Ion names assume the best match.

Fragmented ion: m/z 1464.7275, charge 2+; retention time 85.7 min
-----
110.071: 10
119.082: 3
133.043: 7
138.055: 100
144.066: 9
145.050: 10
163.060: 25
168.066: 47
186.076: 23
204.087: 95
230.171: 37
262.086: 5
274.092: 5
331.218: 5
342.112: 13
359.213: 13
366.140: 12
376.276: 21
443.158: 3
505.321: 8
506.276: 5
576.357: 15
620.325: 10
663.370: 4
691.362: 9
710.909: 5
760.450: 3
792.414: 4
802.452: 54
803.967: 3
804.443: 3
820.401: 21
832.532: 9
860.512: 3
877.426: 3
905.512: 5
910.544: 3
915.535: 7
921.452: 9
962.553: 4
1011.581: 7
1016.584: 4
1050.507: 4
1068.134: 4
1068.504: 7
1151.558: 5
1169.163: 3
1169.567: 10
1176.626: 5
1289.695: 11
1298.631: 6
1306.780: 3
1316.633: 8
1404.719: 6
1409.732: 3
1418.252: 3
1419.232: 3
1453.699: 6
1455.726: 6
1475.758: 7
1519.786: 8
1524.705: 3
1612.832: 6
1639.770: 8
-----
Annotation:
imm H 110.071
imm C(cam) 133.043
tag ion 230.171
a1 331.218
b1 359.213
y1 376.276
y2 505.321
b2 506.276
y3 576.357
b3 620.325
a4 663.370
b4 691.362
a5 792.414
y5 802.452
b5 820.401
y6 915.535
b6 921.452
y7 1016.584
b7-H2O 1050.507
b7 1068.504
b8-H2O 1151.558
b8 1169.567
y8 1176.626
y9 1289.695
b9-H2O 1298.631
b9 1316.633
y10 1404.719
b10 1453.699
precursor-H2O++ 1455.726
y11 1475.758
y12 1612.832
b12 1639.770
Candidates: {"[+229.1629]-EFNAETFTFHADLC[+57.0215]TLPEAEK[+229.1629]": 0.99}
Modifications: a TMT 6/10/11-plex tag on the N-terminus, carbamidomethylation on C14 and a TMT 6/10/11-plex tag on K21 | Elemental formula: C126[13C]8H200N28[15N]2O41S | Cleavages seen: 19 of 20 | Protein: Albumin (ALB, P49822) | Protein positions: 525-545 | Organism: Canis lupus | Neutral mass: 2927.440 Da | Order not fixed by the main ion series: P17-E18

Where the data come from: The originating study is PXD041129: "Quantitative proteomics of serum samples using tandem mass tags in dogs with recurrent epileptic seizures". The sample under study is from Canis lupus. Sample details: material: serum. The protease used was trypsin. The peptides were measured on Q Exactive.